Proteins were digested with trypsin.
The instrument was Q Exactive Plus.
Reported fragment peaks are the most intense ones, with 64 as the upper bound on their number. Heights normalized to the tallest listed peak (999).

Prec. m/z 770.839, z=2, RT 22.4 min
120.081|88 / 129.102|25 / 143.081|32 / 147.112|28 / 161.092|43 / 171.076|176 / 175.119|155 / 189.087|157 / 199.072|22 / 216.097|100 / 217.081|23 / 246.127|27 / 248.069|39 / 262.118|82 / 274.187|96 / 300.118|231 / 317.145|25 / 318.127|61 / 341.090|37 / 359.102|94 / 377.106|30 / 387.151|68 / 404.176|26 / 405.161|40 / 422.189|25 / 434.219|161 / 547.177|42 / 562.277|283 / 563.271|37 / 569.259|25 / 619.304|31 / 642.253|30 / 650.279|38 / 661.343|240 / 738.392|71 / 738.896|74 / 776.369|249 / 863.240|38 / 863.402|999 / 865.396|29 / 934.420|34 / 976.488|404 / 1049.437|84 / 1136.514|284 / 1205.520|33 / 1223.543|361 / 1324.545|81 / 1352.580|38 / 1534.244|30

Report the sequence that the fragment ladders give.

The neutral mass of the precursor (m/z 770.839, 2+) is 1539.663 Da.

From a start of water plus a proton (19.018), the y ions read from the C-terminal end:
y1 175.119: +156.101 = R
y2 274.187: +99.068 = V
y3 434.219: +160.032 = C(+57.02)
y4 562.277: +128.058 = Q
y5 661.343: +99.066 = V
y6 776.369: +115.026 = D
y7 863.402: +87.033 = S
y8 976.488: +113.086 = L/I
y9 1136.514: +160.026 = C(+57.02)
y10 1223.543: +87.029 = S
y11 1352.580: +129.037 = E
Difference between MH+ and the last y ion: 188.09 = tentatively S + T, order unknown

The b series is read from the N-terminus and starts from a proton (1.007):
b2 189.087: +188.080 = tentatively G + M, or S + T, order unknown
b3 318.127: +129.040 = E
b4 405.161: +87.034 = S

Result: [188.080 Da]ESC[Carbamidomethyl]LSDVQC[Carbamidomethyl]VR, incomplete where a mass is shown. L stands for leucine or isoleucine, which have the same mass.

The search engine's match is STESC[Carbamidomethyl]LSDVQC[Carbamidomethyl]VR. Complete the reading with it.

- ST: calculated 188.080, observed 188.080
Calculated mass 1539.666 Da; observed 1539.663 Da.

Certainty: 99%
Annotated peaks:
161.092: a2+
171.076: b2-H2O+
175.119: y1+
189.087: b2+
199.072: internal ES-H2O
217.081: internal ES
248.069: internal SC[Carbamidomethyl]
274.187: y2+
300.118: b3-H2O+
318.127: b3+
387.151: b4-H2O+
405.161: b4+
434.219: y3+
547.177: b5-H2O+
562.277: y4+
661.343: y5+
776.369: y6+
863.402: y7+
976.488: y8+
1136.514: y9+
1223.543: y10+
1352.580: y11+